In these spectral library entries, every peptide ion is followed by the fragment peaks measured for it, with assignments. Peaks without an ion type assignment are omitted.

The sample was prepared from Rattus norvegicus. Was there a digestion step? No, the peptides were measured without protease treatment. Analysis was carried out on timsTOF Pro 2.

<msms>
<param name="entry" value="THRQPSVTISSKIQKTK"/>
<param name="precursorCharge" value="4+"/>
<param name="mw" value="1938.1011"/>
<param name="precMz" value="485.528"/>
<mass_to_charge>376.245 394.705 395.209 487.278 495.268 504.305 506.238 523.264 599.365 616.878 617.389 660.386 679.359 689.338 707.351 745.477 773.442 778.424 782.438 789.401 806.422 832.518 879.474 889.459 901.541 907.471 919.551 970.045 992.554 1002.534 1020.552 1032.638 1089.572 1107.575 1133.683 1416.822 1435.786 1700.981</mass_to_charge>
<h>18 12 24 37 27 36 10 41 14 8 67 10 25 50 63 28 12 42 7 11 55 27 8 72 13 65 100 23 7 18 20 34 26 22 51 9 9 28</h>
<assignment>"y3" "b7-H2O++" "b3" "y4-NH3" "a4" "y4" "b4-NH3" "b4" "y5-H2O" "y11++" "y5" "y12++" "a6" "b6-H2O" "b6" "y6" "b14-H2O++" "a7" "b14++" "b7-NH3" "b7" "y7" "a8" "b8-H2O" "y8-H2O" "b8" "y8" "prec++" "a9" "b9-H2O" "b9" "y9" "b10-H2O" "b10" "y10" "y13" "b13" "y15"</assignment>
</msms>
Estimated probability: 99%